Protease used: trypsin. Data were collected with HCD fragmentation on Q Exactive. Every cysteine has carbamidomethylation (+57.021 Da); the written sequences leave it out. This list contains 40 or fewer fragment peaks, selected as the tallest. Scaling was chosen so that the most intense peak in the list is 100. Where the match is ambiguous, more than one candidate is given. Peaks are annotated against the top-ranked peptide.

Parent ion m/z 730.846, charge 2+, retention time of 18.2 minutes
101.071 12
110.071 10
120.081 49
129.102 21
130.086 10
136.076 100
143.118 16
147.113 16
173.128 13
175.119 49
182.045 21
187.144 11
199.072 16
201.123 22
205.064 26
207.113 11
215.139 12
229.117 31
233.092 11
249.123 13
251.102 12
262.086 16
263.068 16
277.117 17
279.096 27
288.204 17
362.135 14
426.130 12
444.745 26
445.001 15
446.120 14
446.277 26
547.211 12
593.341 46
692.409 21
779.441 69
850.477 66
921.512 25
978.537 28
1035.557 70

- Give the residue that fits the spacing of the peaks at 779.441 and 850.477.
  The step is 71.036; alanine (A) has residue mass 71.037 and matches it.

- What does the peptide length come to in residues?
  Residues: 14.

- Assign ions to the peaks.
  y1 at 175.119; y2 at 288.204; y4 at 446.277; y5 at 593.341; y6 at 692.409; y7 at 779.441; y8 at 850.477; y9 at 921.512; y10 at 978.537; y11 at 1035.557; b2 at 279.096; b3 at 426.130; b3-CH4SO at 362.135; b6-CH4SO at 547.211; a2 at 251.102; internal-TL-CO at 187.144; internal-M(+15.99)G at 205.064; internal-TL at 215.139; internal-M(+15.99)GG at 262.086; internal-DM(+15.99) at 263.068; immonium F at 120.081; immonium Y at 136.076

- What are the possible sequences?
  YDM(+15.99)GGAASVFGTLR (0.99)